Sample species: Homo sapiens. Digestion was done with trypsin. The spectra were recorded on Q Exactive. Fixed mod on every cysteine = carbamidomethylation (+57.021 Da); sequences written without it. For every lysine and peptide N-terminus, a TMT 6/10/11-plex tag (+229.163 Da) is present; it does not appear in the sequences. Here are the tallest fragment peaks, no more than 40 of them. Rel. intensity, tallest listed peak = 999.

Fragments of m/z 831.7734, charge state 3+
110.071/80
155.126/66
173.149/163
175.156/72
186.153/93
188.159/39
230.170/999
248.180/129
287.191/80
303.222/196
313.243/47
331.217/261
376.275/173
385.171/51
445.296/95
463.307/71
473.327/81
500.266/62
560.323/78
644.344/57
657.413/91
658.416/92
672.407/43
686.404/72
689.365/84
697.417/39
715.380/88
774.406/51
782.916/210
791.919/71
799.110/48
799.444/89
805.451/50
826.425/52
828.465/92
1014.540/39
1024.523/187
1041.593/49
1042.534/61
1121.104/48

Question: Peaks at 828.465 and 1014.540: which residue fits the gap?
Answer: With a residue mass of 186.079, tryptophan (W) matches the gap of 186.075.

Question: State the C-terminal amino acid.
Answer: Lysine, symbol K.

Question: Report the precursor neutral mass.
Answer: First m/z − 1.00728, then × 3: 2492.298 Da.

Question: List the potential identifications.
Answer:
#1 TPSEALWKPTHEDS[Phospho]K (95%)

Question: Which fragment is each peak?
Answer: imm. H 110.07 | intact tag 230.17 | a1 303.22 | b1 331.22 | y1 376.28 | y4-H2O 2+ 385.17 | y2-H3PO4 445.30 | y3-H3PO4 560.32 | b4 644.34 | b8 2+ 686.40 | y4-H3PO4 689.37 | b5 715.38 | prec-H3PO4 3+ 799.11 | prec-H3PO4 3+ iso1 799.44 | y5-H3PO4 826.43 | b6 828.47 | b7 1014.54 | y7-H3PO4 1024.52

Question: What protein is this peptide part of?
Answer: General transcription factor 3C polypeptide 4 (GTF3C4, Q9UKN8), residues 591 to 605.

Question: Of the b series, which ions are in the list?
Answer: b1, b4, b5, b6, b7 and b8.

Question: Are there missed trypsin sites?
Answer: It has none.

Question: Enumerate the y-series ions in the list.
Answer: y1.